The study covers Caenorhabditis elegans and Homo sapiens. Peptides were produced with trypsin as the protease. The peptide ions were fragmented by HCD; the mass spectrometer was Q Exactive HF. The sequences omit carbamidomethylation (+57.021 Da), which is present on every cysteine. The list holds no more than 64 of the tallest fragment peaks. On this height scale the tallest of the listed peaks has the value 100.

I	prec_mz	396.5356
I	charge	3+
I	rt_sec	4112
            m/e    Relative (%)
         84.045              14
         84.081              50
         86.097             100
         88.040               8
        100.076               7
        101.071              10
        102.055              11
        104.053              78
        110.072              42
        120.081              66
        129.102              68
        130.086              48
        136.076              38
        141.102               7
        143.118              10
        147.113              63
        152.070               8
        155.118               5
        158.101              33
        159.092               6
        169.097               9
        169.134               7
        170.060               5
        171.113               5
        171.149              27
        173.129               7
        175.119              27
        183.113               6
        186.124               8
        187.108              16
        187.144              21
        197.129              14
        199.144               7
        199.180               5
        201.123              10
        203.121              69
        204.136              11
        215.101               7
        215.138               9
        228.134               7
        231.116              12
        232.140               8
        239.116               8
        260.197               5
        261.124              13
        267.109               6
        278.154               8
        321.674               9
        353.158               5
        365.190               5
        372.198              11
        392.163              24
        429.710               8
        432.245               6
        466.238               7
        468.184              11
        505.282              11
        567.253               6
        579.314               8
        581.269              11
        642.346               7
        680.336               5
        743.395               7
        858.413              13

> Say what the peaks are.
86.10 = imm L/I | 104.05 = imm M | 203.12 = a2 | 129.10 = y1-18 | 147.11 = y1 | 84.08 = imm K-17 | 130.09 = y1-17 | 110.07 = imm H | 171.15 = int. VV-28 | 187.11 = int. VD-28 | 858.41 = y7 | 261.12 = y2-17 | 231.12 = b2 | 372.20 = y6^2 | 468.18 = int. DTHN | 505.28 = y4 | 321.67 = y5^2 | 429.71 = y7^2 | 88.04 = imm D | 278.15 = y2 | 239.12 = int. TH | 215.10 = int. VD | 466.24 = int. THNL | 743.40 = y6 | 199.14 = int. VV | 228.13 = int. NL | 642.35 = y5 | 353.16 = int. THN

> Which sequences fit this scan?
MVVDTHNLMK (99%)

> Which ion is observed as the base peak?
Assignment for m/z 86.097: imm L/I, i.e. the immonium ion of leucine or isoleucine.

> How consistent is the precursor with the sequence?
Calculation gives m/z 396.5352, hence an error of +0.9 ppm.

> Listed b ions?
b2.